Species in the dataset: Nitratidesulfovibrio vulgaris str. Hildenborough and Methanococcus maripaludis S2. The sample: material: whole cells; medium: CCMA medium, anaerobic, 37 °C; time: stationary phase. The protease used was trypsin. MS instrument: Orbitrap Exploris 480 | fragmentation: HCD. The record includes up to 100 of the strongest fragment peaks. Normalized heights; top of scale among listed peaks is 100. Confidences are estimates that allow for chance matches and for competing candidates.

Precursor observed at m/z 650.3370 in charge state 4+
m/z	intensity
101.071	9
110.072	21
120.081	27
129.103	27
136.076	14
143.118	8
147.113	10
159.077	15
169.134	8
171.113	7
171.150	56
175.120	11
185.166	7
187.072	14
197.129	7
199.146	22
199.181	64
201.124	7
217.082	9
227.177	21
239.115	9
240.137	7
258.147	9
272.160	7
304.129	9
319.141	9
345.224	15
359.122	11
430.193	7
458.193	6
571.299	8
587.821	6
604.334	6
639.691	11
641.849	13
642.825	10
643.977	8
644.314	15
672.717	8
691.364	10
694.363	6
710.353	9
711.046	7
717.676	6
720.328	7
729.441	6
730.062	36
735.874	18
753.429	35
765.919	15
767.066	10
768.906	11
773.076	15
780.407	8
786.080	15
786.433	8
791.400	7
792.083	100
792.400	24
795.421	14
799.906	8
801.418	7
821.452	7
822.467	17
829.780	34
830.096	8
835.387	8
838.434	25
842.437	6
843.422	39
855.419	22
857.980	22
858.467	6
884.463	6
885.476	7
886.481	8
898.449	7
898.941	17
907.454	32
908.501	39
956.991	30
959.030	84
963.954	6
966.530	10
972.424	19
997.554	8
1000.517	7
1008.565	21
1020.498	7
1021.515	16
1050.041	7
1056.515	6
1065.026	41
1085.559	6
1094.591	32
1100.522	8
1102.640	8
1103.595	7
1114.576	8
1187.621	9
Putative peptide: VVTGISEVQSQSVALKHDMEDLGR (prob. 0.99)
Modified residues: none; Matched intensity: 27%; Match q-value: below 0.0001; Protein: Methyl-accepting chemotaxis protein (DVU_1975, Q72AL7); Protein's organism: Nitratidesulfovibrio vulgaris; Observed mass: 2597.319 Da
Fragment matches:
imm(Q): 101.07
imm(H): 110.07
a2: 171.15
y1: 175.12
b2: 199.15
internal VTG-H2O: 240.14
internal VTG: 258.15
internal TGI: 272.16
y3: 345.22
y11²⁺: 642.83
y19³⁺: 710.35
y13²⁺: 735.87
y14-NH3²⁺: 791.40
y14²⁺: 799.91
y15²⁺: 843.42
y16-H2O²⁺: 898.45
y16-NH3²⁺: 898.94
y16²⁺: 907.45
y17²⁺: 956.99
y8: 972.42
y18²⁺: 1021.52
y19-NH3²⁺: 1056.52
y19²⁺: 1065.03
y9: 1100.52
Probably co-isolated: ILGEGDVTTAIKVEAHKFSASAVEK, charge 4, m/z 650.86; its peaks: y1 147.11, b2 227.18, y6 604.33, y7 691.36, y8 838.43, y9 966.53, y10 1103.60